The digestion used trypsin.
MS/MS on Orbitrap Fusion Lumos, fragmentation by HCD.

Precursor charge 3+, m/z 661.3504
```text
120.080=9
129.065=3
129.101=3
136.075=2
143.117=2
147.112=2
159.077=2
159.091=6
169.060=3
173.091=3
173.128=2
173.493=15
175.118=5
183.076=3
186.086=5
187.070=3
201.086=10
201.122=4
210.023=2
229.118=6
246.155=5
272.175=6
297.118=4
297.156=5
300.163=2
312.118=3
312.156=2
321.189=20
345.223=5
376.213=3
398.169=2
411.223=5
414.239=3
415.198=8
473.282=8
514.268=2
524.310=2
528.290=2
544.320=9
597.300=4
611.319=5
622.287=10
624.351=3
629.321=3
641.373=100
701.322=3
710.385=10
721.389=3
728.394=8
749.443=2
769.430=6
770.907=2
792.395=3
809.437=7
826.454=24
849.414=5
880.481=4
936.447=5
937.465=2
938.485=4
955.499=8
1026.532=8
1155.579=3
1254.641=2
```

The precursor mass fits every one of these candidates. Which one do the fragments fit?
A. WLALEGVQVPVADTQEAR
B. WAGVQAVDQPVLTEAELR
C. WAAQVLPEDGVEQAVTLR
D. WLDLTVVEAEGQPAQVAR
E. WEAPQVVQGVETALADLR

Best fit: D
Matched b and y ions: 3 for A, 1 for B, 1 for C, 16 for D and 2 for E.

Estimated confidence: firm
Assignments:
m/z 641.373: y6+
m/z 826.454: y8+
m/z 321.189: y6++
m/z 710.385: b6-H2O+
m/z 201.086: EA internal
m/z 544.320: y5+
m/z 955.499: y9+
m/z 473.282: y4+
m/z 415.198: b3+
m/z 728.394: b6+
m/z 1026.532: y10+
m/z 272.175: a2+
m/z 769.430: y7+
m/z 159.091: imm. W
m/z 229.118: LD internal
m/z 297.156: QPA internal
m/z 611.319: b5-H2O+
m/z 186.086: GQ internal
m/z 345.223: y3+
m/z 246.155: y2+
m/z 175.118: y1+
m/z 201.122: TV internal
m/z 938.485: b8-H2O+
m/z 629.321: b5+
m/z 187.070: EG internal
m/z 173.091: EA-CO internal
m/z 1155.579: y11+
m/z 624.351: y6-NH3+
m/z 183.076: EA-H2O internal
m/z 169.060: EG-H2O internal
m/z 173.128: TV-CO internal
m/z 159.077: EG-CO internal
m/z 1254.641: y12+